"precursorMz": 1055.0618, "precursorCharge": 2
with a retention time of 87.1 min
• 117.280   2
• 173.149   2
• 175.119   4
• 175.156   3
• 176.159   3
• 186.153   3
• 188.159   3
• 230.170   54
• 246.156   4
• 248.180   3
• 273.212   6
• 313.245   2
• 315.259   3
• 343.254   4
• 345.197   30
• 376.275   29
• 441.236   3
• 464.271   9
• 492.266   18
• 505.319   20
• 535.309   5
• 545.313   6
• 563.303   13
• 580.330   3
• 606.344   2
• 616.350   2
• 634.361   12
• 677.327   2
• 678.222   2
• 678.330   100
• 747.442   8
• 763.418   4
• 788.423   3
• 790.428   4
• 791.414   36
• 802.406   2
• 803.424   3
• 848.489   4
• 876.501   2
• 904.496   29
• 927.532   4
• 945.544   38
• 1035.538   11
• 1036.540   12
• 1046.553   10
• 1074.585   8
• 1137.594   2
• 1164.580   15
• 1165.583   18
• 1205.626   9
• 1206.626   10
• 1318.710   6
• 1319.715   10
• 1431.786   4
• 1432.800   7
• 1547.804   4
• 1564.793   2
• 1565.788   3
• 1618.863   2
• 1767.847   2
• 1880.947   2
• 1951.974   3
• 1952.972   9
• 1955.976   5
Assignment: (tmt)-DFADILMEPTLEEK(tmt) (0.99)
Elemental formula: C89[13C]8H155N17[15N]2O30S | Error: -1.3 ppm | Protein match: Midasin (Mdn1, A2ANY6) | Location: 3575-3588 | Organism: Mus musculus | Order not fixed by the main ion series: none
Annotated peaks:
* 230.170 = tag ion
* 345.197 = b1
* 376.275 = y1
* 441.236 = internal EPTL
* 464.271 = a2
* 492.266 = b2
* 505.319 = y2
* 535.309 = a3
* 563.303 = b3
* 616.350 = y3-H2O
* 634.361 = y3
* 678.330 = b4
* 747.442 = y4
* 763.418 = a5
* 791.414 = b5
* 848.489 = y5
* 876.501 = a6
* 904.496 = b6
* 927.532 = y6-H2O
* 945.544 = y6
* 1035.538 = b7
* 1036.540 = b7 13C
* 1046.553 = prec-NH3++
* 1074.585 = y7
* 1164.580 = b8
* 1165.583 = b8 13C
* 1205.626 = y8
* 1206.626 = y8 13C
* 1318.710 = y9
* 1431.786 = y10

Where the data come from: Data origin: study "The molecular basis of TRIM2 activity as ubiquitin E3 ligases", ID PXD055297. Organisms in this study: Homo sapiens and Mus musculus. Conditions of this sample: method: TMT isobaric labelling, high pH reversed-phase fractionation, nanoLC-MS/MS DDA; fraction: fraction 11. Proteolytic enzyme: trypsin. These are HCD spectra.